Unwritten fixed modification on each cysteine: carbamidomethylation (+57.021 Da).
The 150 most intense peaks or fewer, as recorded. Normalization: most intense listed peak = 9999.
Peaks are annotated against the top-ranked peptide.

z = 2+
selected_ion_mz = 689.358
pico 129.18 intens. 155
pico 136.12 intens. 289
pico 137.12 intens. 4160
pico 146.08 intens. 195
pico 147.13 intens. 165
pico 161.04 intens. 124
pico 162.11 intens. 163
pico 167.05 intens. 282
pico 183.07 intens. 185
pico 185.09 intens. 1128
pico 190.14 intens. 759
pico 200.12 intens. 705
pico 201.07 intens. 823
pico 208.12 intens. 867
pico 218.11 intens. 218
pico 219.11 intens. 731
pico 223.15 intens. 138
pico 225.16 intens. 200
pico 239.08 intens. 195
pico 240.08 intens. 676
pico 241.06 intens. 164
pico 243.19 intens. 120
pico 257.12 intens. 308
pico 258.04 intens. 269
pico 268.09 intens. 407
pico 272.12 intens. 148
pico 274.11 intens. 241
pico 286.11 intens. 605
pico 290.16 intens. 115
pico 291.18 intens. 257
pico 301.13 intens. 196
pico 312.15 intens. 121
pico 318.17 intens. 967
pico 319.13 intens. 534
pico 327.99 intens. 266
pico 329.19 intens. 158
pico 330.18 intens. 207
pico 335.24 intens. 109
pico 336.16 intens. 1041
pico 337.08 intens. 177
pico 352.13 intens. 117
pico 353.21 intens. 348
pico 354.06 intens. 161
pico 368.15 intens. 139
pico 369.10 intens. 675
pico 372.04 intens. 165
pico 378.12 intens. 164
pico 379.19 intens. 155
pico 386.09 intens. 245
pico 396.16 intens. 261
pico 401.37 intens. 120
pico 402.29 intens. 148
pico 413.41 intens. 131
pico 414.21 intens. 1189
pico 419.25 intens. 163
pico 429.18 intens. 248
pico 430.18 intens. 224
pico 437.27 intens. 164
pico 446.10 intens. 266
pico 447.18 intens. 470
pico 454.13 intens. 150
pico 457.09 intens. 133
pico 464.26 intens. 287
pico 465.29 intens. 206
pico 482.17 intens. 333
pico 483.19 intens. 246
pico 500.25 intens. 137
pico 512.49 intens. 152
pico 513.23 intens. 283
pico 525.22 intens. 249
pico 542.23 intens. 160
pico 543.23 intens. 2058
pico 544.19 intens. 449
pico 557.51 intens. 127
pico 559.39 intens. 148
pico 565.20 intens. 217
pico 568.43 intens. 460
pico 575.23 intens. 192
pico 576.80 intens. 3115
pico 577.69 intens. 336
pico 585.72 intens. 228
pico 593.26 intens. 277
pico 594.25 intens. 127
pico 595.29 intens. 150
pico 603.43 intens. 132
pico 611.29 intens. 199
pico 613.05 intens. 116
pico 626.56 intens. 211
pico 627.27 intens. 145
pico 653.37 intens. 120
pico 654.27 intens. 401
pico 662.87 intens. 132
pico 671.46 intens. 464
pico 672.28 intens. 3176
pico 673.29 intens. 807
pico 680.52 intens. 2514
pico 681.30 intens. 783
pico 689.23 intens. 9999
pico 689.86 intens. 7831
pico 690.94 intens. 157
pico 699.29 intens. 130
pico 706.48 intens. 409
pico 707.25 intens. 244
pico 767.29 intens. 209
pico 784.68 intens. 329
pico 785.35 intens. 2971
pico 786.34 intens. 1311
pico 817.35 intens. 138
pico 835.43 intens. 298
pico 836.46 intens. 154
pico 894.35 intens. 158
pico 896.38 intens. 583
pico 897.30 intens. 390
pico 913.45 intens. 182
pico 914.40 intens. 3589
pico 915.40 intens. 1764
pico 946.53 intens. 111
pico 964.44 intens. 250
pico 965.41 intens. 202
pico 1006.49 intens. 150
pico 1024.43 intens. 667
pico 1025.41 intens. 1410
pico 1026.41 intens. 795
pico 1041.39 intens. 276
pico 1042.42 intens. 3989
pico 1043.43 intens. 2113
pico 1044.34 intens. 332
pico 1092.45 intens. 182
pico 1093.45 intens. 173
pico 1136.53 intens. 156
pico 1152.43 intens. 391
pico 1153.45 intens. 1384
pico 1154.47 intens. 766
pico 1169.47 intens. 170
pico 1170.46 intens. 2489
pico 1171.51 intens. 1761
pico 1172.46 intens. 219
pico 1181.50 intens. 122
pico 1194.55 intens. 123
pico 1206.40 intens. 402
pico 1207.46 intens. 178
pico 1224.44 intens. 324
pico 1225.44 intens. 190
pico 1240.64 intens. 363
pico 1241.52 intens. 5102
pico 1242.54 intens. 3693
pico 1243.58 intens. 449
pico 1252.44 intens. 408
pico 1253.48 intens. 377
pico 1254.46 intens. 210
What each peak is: 185.09 is y1 | 286.11 is y2 | 414.21 is y3 | 543.23 is y4 | 672.28 is y5 | 785.35 is y6 | 914.40 is y7 | 1042.42 is y8 | 1170.46 is y9 | 1241.52 is y10 | 208.12 is b2 | 336.16 is b3 | 464.26 is b4 | 593.26 is b5 | 706.48 is b6 | 835.43 is b7 | 964.44 is b8 | 1092.45 is b9 | 167.05 is y1-H2O | 268.09 is y2-H2O | 396.16 is y3-H2O | 525.22 is y4-H2O | 654.27 is y5-H2O | 896.38 is y7-H2O | 1024.43 is y8-H2O | 1025.41 is y8-NH3 | 1153.45 is y9-NH3 | 190.14 is b2-H2O | 318.17 is b3-H2O | 447.18 is b4-NH3 | 575.23 is b5-H2O | 817.35 is b7-H2O | 946.53 is b8-H2O | 680.52 is precursor-H2O(2+) | 544.19 is y4+i | 594.25 is b5+i | 673.29 is y5+i | 786.34 is y6+i | 836.46 is b7+i | 915.40 is y7+i | 1026.41 is y8-NH3+i | 1043.43 is y8+i | 1154.47 is y9-NH3+i | 1171.51 is y9+i | 1242.54 is y10+i
Leading candidate: K[Label:13C(6)15N(2)]AQQELEEQTR[Label:13C(6)15N(4)] (99%)
PTMs: a heavy SILAC label on K1 and a heavy SILAC label on R11
Intensity explained: 52%
Backbone bonds with an ion: 10 of 10
Protein match: Moesin (MSN, P26038)
Order not shown by the fragments: none

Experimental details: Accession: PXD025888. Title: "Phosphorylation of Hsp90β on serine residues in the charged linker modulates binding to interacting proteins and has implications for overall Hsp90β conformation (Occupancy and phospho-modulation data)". Sample: Homo sapiens. Mass spectrometer used: Orbitrap Fusion. Fragment masses are of low resolution, good to about 0.5 m/z.